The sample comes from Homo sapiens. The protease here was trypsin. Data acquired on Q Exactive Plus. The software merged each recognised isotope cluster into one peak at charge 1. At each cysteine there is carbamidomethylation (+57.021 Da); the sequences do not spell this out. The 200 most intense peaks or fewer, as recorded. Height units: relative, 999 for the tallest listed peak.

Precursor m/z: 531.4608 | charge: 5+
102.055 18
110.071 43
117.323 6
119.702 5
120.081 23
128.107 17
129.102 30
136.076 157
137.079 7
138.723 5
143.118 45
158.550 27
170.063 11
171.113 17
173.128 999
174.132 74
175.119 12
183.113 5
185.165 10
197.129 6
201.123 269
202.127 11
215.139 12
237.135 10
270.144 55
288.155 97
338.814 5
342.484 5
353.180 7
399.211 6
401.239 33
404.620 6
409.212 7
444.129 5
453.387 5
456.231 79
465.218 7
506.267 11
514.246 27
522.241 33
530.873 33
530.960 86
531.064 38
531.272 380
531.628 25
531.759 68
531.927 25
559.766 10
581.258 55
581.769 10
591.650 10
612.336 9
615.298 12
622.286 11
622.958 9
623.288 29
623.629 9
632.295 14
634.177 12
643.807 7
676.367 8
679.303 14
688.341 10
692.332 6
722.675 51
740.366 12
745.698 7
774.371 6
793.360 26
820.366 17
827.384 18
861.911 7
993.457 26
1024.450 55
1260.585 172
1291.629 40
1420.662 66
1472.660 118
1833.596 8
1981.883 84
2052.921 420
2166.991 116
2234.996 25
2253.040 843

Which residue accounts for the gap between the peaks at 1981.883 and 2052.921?
The residue mass of alanine (A) is 71.037, which matches the gap of 71.038.

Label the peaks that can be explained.
immonium H (110.071), immonium F (120.081), immonium Y (136.076), immonium Y iso1 (137.079), a2+ (173.128), a2+ iso1 (174.132), y1+ (175.119), b2-H2O+ (183.113), b2+ (201.123), b2+ iso1 (202.127), internal VH (237.135), b3-H2O+ (270.144), b3+ (288.155), y3+ (399.211), b4+ (401.239), y4+ (456.231), y10++ (581.258), y11-NH3++ (622.286), y17+++ (622.958), y12-H2O++ (679.303), b14-H2O++ (688.341), y20+++ (722.675), y7+ (820.366), y15++ (861.911), y9+ (1024.450), y11+ (1260.585), y13+ (1472.660), y18+ (1981.883), y19+ (2052.921), y21+ (2253.040)

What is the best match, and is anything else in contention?
SLSLSLADSGHLPDVHGFNSYGSHR
Chance of being right: 99%
Alternatives: none in contention

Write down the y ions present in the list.
y1, y3, y4, y7, y9, y10, y11, y13, y15, y17, y18, y19, y20 and y21.